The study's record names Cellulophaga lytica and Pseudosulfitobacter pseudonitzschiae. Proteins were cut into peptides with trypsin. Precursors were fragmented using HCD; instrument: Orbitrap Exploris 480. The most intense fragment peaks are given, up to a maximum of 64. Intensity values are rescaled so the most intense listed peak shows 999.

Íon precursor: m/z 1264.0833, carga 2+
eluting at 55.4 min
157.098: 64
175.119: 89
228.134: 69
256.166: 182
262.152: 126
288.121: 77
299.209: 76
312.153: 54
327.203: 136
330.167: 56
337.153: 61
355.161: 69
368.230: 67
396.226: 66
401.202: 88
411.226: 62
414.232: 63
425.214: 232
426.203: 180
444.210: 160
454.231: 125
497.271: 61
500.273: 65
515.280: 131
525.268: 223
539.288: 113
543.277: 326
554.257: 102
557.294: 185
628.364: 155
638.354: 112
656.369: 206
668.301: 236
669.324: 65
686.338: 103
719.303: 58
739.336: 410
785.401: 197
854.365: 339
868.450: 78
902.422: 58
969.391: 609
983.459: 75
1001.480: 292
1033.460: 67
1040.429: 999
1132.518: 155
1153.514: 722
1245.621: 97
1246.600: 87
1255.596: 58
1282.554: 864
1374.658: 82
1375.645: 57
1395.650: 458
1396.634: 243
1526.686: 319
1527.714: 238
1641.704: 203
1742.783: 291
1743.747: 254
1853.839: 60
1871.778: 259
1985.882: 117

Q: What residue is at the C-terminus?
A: It is arginine (R).

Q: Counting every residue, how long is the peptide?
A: It has 23 residues.

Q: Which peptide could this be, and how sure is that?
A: VGVASEIETDMLELADDANEYSR, almost certain, 99%

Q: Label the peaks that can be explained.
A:
175.119  y1
262.152  y2
425.214  y3
554.257  y4
668.301  y5
739.336  y6
854.365  y7
969.391  y8
1040.429  y9
1153.514  y10
1282.554  y11
1395.650  y12
1526.686  y13
1641.704  y14
1871.778  y16
157.098  b2
256.166  b3
327.203  b4
414.232  b5
543.277  b6
656.369  b7
785.401  b8
1001.480  b10
1132.518  b11
1245.621  b12
1374.658  b13
396.226  b5-H2O
525.268  b6-H2O
638.354  b7-H2O
868.450  b9-H2O
983.459  b10-H2O
299.209  a4
515.280  a6
628.364  a7
228.134  internal GVA
288.121  internal ASE
330.167  internal SEI
401.202  internal ASEI